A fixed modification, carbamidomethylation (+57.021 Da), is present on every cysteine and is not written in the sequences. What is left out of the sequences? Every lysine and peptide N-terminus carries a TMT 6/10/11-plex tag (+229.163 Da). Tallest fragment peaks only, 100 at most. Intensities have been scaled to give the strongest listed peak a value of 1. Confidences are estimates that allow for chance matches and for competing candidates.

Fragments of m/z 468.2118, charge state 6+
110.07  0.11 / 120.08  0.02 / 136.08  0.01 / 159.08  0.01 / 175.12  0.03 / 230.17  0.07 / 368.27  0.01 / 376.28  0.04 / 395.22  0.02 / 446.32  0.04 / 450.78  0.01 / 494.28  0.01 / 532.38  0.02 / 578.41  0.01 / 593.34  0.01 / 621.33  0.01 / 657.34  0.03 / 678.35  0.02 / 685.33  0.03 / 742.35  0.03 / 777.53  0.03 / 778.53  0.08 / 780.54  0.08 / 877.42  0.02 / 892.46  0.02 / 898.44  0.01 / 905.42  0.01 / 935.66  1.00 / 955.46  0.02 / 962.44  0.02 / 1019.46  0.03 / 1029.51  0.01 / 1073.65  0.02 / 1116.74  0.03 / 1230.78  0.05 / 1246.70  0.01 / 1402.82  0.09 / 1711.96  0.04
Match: GM[+15.9949]GGHGYGGAGDASSGFHGGHFVHM[+15.9949]R
Probability: 0.60
Competing matches: something unlisted [0.40]
Fragment matches:
175.12 → y1
685.33 → b5
742.35 → b6
905.42 → b7
962.44 → b8
1019.46 → b9
395.22 → y3-64
494.28 → y4-64
892.46 → y8-64
1029.51 → y9-64
621.33 → b5-64
678.35 → b6-64
898.44 → b8-64
955.46 → b9-64
657.34 → a5
877.42 → a7
110.07 → immonium H
120.08 → immonium F
136.08 → immonium Y
230.17 → intact tag

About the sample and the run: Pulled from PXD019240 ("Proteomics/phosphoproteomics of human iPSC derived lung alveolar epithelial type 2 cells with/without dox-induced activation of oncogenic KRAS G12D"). Sample origin: Homo sapiens. Protease used: trypsin. The spectra were recorded on Q Exactive HF-X. Where isotope peaks gave a fragment's charge, it was converted to its singly charged m/z.